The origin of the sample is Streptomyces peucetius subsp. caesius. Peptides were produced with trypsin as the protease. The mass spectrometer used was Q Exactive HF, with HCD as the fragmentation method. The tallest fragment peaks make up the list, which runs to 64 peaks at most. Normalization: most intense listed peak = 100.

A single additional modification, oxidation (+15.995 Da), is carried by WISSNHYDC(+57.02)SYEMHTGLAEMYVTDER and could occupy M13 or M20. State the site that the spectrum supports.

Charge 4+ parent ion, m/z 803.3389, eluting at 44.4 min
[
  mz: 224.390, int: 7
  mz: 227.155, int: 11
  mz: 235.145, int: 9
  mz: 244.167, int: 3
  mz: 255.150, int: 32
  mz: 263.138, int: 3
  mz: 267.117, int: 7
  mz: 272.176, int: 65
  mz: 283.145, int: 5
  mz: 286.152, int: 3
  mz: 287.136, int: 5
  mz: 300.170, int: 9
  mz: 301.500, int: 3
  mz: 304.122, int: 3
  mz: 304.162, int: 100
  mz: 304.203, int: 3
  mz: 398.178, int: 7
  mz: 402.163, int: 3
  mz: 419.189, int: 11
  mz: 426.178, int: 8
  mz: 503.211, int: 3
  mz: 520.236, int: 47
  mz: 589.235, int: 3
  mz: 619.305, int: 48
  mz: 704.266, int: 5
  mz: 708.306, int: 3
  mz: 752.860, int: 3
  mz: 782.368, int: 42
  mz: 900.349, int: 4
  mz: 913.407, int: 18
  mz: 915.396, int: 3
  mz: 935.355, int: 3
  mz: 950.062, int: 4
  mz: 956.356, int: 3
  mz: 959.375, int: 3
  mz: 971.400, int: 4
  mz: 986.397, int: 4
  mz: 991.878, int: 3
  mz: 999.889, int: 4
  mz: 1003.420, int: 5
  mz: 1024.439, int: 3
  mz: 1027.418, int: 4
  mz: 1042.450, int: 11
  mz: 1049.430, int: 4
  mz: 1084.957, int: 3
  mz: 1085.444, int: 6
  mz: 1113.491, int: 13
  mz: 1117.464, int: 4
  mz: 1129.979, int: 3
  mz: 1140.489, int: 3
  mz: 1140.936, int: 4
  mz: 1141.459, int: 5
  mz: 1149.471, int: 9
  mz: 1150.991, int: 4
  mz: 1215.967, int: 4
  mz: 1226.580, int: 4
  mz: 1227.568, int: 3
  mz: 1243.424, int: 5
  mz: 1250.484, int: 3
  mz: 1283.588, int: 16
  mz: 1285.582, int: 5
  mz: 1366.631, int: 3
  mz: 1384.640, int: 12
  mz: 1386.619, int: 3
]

Judged by y7 at 913.407, y9 at 1113.491 and y11 at 1283.588, the fit is to M13 and not to M20. The modified residue is M13: WISSNHYDC(+57.02)SYEM(+15.99)HTGLAEMYVTDER.

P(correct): 0.99
Peak annotations:
- y2, 304.162
- a2, 272.176
- y5, 619.305
- y4, 520.236
- y6, 782.368
- y7, 913.407
- y11, 1283.588
- y9, 1113.491
- y12, 1384.640
- y3, 419.189
- y8, 1042.450
- internal-YV-28, 235.145
- b2, 300.170
- b19^2, 1149.471
- y2-17, 287.136
- b8, 1003.420
- b17^2, 1049.430
- b8-17, 986.397
- y10, 1226.580
- y2-18, 286.152
- y3-17, 402.163
- b10, 1250.484
- internal-YV, 263.138
- y4-17, 503.211
- y12-18, 1366.631
- b6-17, 708.306
- y17^2, 1024.439